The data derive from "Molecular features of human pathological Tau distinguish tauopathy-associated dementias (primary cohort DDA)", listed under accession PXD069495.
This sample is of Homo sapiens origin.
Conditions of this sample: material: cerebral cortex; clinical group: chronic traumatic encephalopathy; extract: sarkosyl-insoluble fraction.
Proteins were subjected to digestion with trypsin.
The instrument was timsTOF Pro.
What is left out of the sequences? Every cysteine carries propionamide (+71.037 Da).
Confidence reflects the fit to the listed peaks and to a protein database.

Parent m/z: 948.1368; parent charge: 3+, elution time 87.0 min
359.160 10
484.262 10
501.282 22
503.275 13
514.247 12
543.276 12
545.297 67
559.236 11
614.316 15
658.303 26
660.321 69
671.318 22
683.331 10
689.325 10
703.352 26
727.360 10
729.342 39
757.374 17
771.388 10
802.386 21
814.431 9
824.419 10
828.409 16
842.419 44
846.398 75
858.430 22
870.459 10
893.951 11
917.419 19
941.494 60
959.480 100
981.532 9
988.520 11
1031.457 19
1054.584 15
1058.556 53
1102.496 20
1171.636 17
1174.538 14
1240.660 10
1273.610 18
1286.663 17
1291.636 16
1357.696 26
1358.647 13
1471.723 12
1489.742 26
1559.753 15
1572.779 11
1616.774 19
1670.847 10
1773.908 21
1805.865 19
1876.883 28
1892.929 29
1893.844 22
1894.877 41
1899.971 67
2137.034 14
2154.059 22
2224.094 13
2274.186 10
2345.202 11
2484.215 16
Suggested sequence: NMITGTAPLDGCILVVAANDGPM(ox)PQTR (90%)
PTMs: oxidation on M23 | Theoretical neutral mass: 2841.3823 Da | Precursor mass error: +2.2 ppm | Share of listed intensity explained: 15% | Cleavages seen: 9 of 26 | Protein: Elongation factor Tu, mitochondrial (TUFM, P49411) | Residues: 139-165 | Precursor neutral mass: 2841.389 Da
Peak labels: 501.282 y4; 802.386 y7 +GPM(ox); 917.419 y8 +D; 1031.457 y9 +N; 1102.496 y10 +A; 2154.059 y20; 2484.215 y24; 689.325 b7; 1358.647 b13; 1471.723 b14 +L; 727.360 y6-H2O; 2137.034 y20-NH3; 671.318 b7-H2O